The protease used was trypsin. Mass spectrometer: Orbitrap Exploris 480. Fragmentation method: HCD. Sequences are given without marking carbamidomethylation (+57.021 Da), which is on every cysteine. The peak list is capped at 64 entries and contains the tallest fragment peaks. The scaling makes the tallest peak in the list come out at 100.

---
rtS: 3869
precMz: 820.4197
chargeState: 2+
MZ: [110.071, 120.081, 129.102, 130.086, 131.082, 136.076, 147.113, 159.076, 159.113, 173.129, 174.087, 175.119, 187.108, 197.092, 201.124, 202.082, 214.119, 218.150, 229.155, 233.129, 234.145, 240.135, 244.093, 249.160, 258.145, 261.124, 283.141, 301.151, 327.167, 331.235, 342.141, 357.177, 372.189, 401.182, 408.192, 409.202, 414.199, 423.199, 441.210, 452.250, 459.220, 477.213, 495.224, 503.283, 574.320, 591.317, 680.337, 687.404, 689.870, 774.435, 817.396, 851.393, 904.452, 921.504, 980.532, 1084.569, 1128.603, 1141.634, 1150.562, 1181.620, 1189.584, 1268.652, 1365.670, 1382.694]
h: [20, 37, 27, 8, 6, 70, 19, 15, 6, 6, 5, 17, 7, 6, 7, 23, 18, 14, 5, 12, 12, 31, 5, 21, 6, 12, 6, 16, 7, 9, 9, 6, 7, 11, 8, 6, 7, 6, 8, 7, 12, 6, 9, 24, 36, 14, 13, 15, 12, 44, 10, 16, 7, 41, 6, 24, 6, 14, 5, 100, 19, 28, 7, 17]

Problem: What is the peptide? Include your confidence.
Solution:
1. ASVNSPYFSIAGDIAK - almost certain

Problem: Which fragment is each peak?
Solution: 120.081 Imm-F, 129.102 y1-H2O, 130.086 y1-NH3, 131.082 a2, 136.076 Imm-Y, 147.113 y1, 159.076 b2, 159.113 SV-CO internal, 174.087 NS-CO internal, 187.108 SV internal, 201.124 y2-NH3, 202.082 NS internal, 214.119 VN internal, 218.150 y2, 233.129 PY-CO internal, 240.135 b3-H2O, 244.093 AGD internal, 258.145 b3, 261.124 PY internal, 283.141 SVN-H2O internal, 301.151 SVN internal, 331.235 y3, 357.177 IAGD internal, 372.189 b4, 408.192 PYF internal, 441.210 b5-H2O, 452.250 y9-H2O(2+), 459.220 b5, 495.224 SPYF internal, 503.283 y5, 574.320 y6, 591.317 y11(2+), 687.404 y7, 774.435 y8, 921.504 y9, 1084.569 y10, 1181.620 y11, 1268.652 y12, 1365.670 y13-NH3, 1382.694 y13

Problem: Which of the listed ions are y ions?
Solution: y1, y2, y3, y5, y6, y7, y8, y9, y10, y11, y12 and y13.

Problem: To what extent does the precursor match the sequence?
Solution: m/z (calc) = 820.4199; error = -0.3 ppm.